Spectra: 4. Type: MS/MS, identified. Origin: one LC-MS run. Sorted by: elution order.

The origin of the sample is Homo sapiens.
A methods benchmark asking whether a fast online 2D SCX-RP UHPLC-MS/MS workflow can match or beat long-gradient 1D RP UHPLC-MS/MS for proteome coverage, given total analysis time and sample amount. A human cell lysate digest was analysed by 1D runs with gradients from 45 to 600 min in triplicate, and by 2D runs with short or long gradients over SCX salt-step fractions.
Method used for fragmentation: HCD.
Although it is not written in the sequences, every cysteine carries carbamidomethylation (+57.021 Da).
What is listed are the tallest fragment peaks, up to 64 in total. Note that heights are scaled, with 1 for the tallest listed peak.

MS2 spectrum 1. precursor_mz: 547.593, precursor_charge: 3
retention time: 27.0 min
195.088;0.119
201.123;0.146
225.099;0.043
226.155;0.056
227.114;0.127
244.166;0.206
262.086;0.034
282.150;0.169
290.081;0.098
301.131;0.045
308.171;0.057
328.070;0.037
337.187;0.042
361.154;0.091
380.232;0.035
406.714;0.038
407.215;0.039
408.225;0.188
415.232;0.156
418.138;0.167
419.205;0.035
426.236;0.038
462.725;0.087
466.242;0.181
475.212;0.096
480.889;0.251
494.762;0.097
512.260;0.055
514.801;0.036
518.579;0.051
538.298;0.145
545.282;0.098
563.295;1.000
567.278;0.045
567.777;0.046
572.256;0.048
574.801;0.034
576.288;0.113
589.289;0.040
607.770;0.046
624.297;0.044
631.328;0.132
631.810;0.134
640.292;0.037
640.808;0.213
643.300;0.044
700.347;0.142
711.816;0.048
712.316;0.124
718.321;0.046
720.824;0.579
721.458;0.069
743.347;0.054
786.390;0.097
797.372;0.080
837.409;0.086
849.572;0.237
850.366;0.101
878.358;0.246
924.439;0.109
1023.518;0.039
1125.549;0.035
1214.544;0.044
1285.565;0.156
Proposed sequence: SLCEQVSHHPPAAAH
Confidence in the match: 0.99
Fragment ions:
195.088;0.119 ?
201.123;0.146 b2
225.099;0.043 int SH
226.155;0.056 ?
227.114;0.127 y2
244.166;0.206 ?
262.086;0.034 int CE-CO
282.150;0.169 y6^2
290.081;0.098 int CE
301.131;0.045 ?
308.171;0.057 ?
328.070;0.037 ?
337.187;0.042 int PPAA
361.154;0.091 b3
380.232;0.035 ?
406.714;0.038 ?
407.215;0.039 ?
408.225;0.188 int PPAAA
415.232;0.156 ?
418.138;0.167 int CEQ
419.205;0.035 y8^2
426.236;0.038 ?
462.725;0.087 y9^2
466.242;0.181 y5
475.212;0.096 ?
480.889;0.251 ?
494.762;0.097 ?
512.260;0.055 y10^2
514.801;0.036 ?
518.579;0.051 y14^3
538.298;0.145 ?
545.282;0.098 ?
563.295;1.000 y6
567.278;0.045 y11-H2O^2
567.777;0.046 y11-NH3^2
572.256;0.048 ?
574.801;0.034 ?
576.288;0.113 y11^2
589.289;0.040 ?
607.770;0.046 ?
624.297;0.044 ?
631.328;0.132 ?
631.810;0.134 y12-H2O^2
640.292;0.037 ?
640.808;0.213 y12^2
643.300;0.044 ?
700.347;0.142 y7
711.816;0.048 y13-H2O^2
712.316;0.124 y13-NH3^2
718.321;0.046 ?
720.824;0.579 y13^2
721.458;0.069 ?
743.347;0.054 b14^2
786.390;0.097 ?
797.372;0.080 ?
837.409;0.086 y8
849.572;0.237 ?
850.366;0.101 ?
878.358;0.246 ?
924.439;0.109 y9
1023.518;0.039 y10
1125.549;0.035 ?
1214.544;0.044 ?
1285.565;0.156 ?

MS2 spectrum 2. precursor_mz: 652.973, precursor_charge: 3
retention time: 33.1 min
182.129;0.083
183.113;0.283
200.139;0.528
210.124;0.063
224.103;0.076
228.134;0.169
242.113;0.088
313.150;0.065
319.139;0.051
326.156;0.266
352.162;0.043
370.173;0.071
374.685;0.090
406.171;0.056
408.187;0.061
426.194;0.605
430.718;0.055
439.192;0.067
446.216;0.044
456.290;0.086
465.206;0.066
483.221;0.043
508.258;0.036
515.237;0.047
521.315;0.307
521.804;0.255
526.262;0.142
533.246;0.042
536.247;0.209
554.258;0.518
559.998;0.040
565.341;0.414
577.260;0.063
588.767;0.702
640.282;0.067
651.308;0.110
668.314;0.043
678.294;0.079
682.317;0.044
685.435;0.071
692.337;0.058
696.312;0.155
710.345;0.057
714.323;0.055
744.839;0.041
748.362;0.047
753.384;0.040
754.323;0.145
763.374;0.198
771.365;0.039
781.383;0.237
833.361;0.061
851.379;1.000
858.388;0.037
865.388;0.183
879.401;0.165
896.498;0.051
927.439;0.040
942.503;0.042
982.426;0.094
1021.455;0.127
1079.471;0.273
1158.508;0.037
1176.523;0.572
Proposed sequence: QVPSGPSGAPPMPGGPHSYH
Confidence in the match: 0.99
Fragment ions:
182.129;0.083 ?
183.113;0.283 ?
200.139;0.528 a2
210.124;0.063 b2-H2O
224.103;0.076 int PSG-H2O
228.134;0.169 b2
242.113;0.088 int PSG
313.150;0.065 int PSGA
319.139;0.051 y2
326.156;0.266 ?
352.162;0.043 ?
370.173;0.071 ?
374.685;0.090 ?
406.171;0.056 y3
408.187;0.061 ?
426.194;0.605 y8^2
430.718;0.055 ?
439.192;0.067 ?
446.216;0.044 int PGGPH
456.290;0.086 ?
465.206;0.066 ?
483.221;0.043 int PSGPSG
508.258;0.036 ?
515.237;0.047 ?
521.315;0.307 ?
521.804;0.255 ?
526.262;0.142 ?
533.246;0.042 int PGGPHS
536.247;0.209 ?
554.258;0.518 ?
559.998;0.040 ?
565.341;0.414 ?
577.260;0.063 y18^3
588.767;0.702 y11^2
640.282;0.067 y5
651.308;0.110 ?
668.314;0.043 ?
678.294;0.079 ?
682.317;0.044 ?
685.435;0.071 ?
692.337;0.058 b8-H2O
696.312;0.155 y14^2
710.345;0.057 b8
714.323;0.055 ?
744.839;0.041 y15^2
748.362;0.047 ?
753.384;0.040 a9
754.323;0.145 y7
763.374;0.198 b9-H2O
771.365;0.039 ?
781.383;0.237 b9
833.361;0.061 y8-H2O
851.379;1.000 y8
858.388;0.037 ?
865.388;0.183 y18^2
879.401;0.165 ?
896.498;0.051 ?
927.439;0.040 ?
942.503;0.042 ?
982.426;0.094 y9
1021.455;0.127 ?
1079.471;0.273 y10
1158.508;0.037 y11-H2O
1176.523;0.572 y11

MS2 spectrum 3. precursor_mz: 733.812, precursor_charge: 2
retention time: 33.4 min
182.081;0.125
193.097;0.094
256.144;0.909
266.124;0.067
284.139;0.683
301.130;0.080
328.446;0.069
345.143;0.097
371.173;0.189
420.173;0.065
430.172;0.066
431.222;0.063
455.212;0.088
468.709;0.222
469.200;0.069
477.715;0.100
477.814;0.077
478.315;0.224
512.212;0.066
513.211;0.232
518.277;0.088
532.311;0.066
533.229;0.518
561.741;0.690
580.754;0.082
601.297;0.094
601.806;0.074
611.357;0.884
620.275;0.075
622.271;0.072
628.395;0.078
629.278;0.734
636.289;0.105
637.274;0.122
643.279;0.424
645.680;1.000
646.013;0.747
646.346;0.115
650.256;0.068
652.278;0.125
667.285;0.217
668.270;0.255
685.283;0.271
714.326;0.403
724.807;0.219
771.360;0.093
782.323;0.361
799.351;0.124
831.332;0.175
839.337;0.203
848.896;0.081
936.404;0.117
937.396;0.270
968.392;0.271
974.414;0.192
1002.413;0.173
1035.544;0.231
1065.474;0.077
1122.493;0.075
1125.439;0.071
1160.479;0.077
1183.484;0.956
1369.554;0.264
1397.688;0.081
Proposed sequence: PWSQHYHQ(deam)GYY
Confidence in the match: 0.99
Fragment ions:
182.081;0.125 y1
193.097;0.094 ?
256.144;0.909 a2
266.124;0.067 b2-H2O
284.139;0.683 b2
301.130;0.080 int HY
328.446;0.069 ?
345.143;0.097 y2
371.173;0.189 b3
420.173;0.065 ?
430.172;0.066 int YHQ(deam)
431.222;0.063 ?
455.212;0.088 ?
468.709;0.222 b7^2
469.200;0.069 ?
477.715;0.100 ?
477.814;0.077 ?
478.315;0.224 ?
512.212;0.066 ?
513.211;0.232 ?
518.277;0.088 ?
532.311;0.066 ?
533.229;0.518 b8^2
561.741;0.690 b9^2
580.754;0.082 ?
601.297;0.094 ?
601.806;0.074 ?
611.357;0.884 ?
620.275;0.075 ?
622.271;0.072 ?
628.395;0.078 ?
629.278;0.734 ?
636.289;0.105 b5
637.274;0.122 ?
643.279;0.424 b10^2
645.680;1.000 ?
646.013;0.747 ?
646.346;0.115 ?
650.256;0.068 ?
652.278;0.125 ?
667.285;0.217 ?
668.270;0.255 y5
685.283;0.271 y10^2
714.326;0.403 ?
724.807;0.219 parent-H2O^2
771.360;0.093 a6
782.323;0.361 b6-NH3
799.351;0.124 b6
831.332;0.175 y6
839.337;0.203 ?
848.896;0.081 ?
936.404;0.117 b7
937.396;0.270 ?
968.392;0.271 y7
974.414;0.192 ?
1002.413;0.173 ?
1035.544;0.231 ?
1065.474;0.077 b8
1122.493;0.075 b9
1125.439;0.071 ?
1160.479;0.077 ?
1183.484;0.956 y9
1369.554;0.264 y10
1397.688;0.081 ?

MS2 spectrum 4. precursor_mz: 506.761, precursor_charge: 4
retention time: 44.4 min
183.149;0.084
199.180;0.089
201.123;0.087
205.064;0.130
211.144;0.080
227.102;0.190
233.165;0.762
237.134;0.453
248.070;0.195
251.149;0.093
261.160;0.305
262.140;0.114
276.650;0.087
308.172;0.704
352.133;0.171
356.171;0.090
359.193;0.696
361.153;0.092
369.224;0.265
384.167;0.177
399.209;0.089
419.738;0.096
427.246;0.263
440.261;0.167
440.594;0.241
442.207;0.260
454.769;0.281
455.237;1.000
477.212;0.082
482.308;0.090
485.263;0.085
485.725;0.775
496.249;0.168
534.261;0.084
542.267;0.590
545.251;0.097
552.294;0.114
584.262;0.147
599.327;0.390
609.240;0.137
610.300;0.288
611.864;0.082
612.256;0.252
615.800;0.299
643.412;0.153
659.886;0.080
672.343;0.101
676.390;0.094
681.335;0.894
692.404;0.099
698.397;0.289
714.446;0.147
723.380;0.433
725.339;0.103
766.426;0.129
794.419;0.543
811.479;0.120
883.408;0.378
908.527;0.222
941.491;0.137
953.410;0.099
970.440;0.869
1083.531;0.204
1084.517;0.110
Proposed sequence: VHAFPELFLSCLNHPDK
Confidence in the match: 0.99
Fragment ions:
183.149;0.084 ?
199.180;0.089 ?
201.123;0.087 int LS
205.064;0.130 ?
211.144;0.080 ?
227.102;0.190 int PE
233.165;0.762 int LF-CO
237.134;0.453 b2
248.070;0.195 int SC
251.149;0.093 ?
261.160;0.305 int LF
262.140;0.114 y2
276.650;0.087 b5^2
308.172;0.704 b3
352.133;0.171 ?
356.171;0.090 int HAF
359.193;0.696 y3
361.153;0.092 int LSC
369.224;0.265 ?
384.167;0.177 ?
399.209;0.089 ?
419.738;0.096 ?
427.246;0.263 a4
440.261;0.167 ?
440.594;0.241 ?
442.207;0.260 y7^2
454.769;0.281 ?
455.237;1.000 b4
477.212;0.082 y8-NH3^2
482.308;0.090 ?
485.263;0.085 ?
485.725;0.775 y8^2
496.249;0.168 y4
534.261;0.084 ?
542.267;0.590 y9^2
545.251;0.097 ?
552.294;0.114 b5
584.262;0.147 ?
599.327;0.390 ?
609.240;0.137 ?
610.300;0.288 y5
611.864;0.082 ?
612.256;0.252 ?
615.800;0.299 y10^2
643.412;0.153 ?
659.886;0.080 ?
672.343;0.101 y11^2
676.390;0.094 ?
681.335;0.894 b6
692.404;0.099 ?
698.397;0.289 ?
714.446;0.147 ?
723.380;0.433 y6
725.339;0.103 ?
766.426;0.129 a7
794.419;0.543 b7
811.479;0.120 ?
883.408;0.378 y7
908.527;0.222 ?
941.491;0.137 b8
953.410;0.099 y8-NH3
970.440;0.869 y8
1083.531;0.204 y9
1084.517;0.110 ?